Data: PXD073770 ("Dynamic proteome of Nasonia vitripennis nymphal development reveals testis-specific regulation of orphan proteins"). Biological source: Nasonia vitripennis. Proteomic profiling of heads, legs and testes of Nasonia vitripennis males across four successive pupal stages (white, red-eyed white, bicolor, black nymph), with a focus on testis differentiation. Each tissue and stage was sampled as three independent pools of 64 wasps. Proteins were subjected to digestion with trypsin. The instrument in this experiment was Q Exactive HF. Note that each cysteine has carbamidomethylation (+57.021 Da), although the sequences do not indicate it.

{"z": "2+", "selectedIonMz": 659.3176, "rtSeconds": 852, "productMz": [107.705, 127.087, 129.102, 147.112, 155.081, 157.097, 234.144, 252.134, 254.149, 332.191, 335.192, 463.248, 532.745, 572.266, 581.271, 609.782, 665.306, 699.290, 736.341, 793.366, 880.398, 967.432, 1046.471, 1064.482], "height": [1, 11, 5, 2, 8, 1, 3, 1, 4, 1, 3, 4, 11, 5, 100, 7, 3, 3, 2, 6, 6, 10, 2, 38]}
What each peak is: internal GP-CO at 127.087, a2 at 129.102, y1 at 147.112, internal GP at 155.081, b2 at 157.097, y2 at 234.144, internal GPP at 252.134, b3 at 254.149, y3 at 335.192, y4 at 463.248, y11²⁺ at 532.745, y12-H2O²⁺ at 572.266, y12²⁺ at 581.271, y13²⁺ at 609.782, y6 at 665.306, y7 at 736.341, y8 at 793.366, y9 at 880.398, y10 at 967.432, y11-H2O at 1046.471, y11 at 1064.482
Matches:
1. VGPPSSGASDQTSK: confident
PTMs: none
Chemical formula: C53H88N16O23
Calculated monoisotopic mass: 1316.6208 Da
Error: -0.1 ppm
Share of listed intensity explained: 98%
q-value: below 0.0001
Protein: Ras-related protein Rab-1A (100114465, A0A7M7GC71)
Location: 176-189
Taxon: Nasonia vitripennis